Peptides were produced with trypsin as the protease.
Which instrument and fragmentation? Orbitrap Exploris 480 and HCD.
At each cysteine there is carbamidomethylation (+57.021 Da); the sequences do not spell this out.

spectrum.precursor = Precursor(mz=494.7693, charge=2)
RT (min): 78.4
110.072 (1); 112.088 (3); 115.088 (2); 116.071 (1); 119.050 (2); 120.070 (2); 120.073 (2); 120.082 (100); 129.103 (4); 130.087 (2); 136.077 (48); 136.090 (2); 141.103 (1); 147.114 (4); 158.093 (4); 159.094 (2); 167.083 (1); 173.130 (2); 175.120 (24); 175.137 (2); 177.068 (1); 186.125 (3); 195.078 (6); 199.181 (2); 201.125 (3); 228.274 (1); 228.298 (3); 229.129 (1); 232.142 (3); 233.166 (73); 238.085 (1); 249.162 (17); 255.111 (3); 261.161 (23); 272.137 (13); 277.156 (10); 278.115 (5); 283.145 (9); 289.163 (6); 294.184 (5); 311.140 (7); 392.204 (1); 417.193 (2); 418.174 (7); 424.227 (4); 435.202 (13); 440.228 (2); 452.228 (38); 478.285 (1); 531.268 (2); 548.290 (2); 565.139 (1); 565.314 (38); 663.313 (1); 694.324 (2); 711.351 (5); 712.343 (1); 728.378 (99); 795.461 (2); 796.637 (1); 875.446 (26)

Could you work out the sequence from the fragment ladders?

Precursor m/z = 494.7693, charge = 2+, neutral mass = 987.524 Da.

With water plus a proton (19.018) as the starting point, the y ladder from the C-terminus reads:
y1 175.120: +156.102 = R
y2 289.163: +114.043 = N
y3 452.228: +163.065 = Y
y4 565.314: +113.086 = L/I
y5 728.378: +163.064 = Y
y6 875.446: +147.068 = F
The last y ion falls 113.09 short of MH+, which corresponds to L/I

b series, read from the N-terminus, beginning at a proton (1.007):
b2 261.161: +260.154 = a gap, perhaps F + L/I
b3 424.227: +163.066 = Y

LFYIYNR, calculated mass 987.518 Da, is the peptide that was matched. The ladders do not distinguish L from I.

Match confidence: 99%
Assignments:
| m/z | ion |
|---|---|
| 112.09 | imm R-NH3 |
| 120.08 | imm F |
| 136.08 | imm Y |
| 158.09 | y1-NH3 |
| 175.12 | y1 |
| 233.17 | a2 |
| 249.16 | internal YI-CO |
| 261.16 | b2 |
| 272.14 | y2-NH3 |
| 277.16 | internal YI |
| 278.12 | internal YN |
| 283.15 | internal FY-CO |
| 289.16 | y2 |
| 311.14 | internal FY |
| 424.23 | b3 |
| 435.20 | y3-NH3 |
| 452.23 | y3 |
| 548.29 | y4-NH3 |
| 565.31 | y4 |
| 711.35 | y5-NH3 |
| 728.38 | y5 |
| 875.45 | y6 |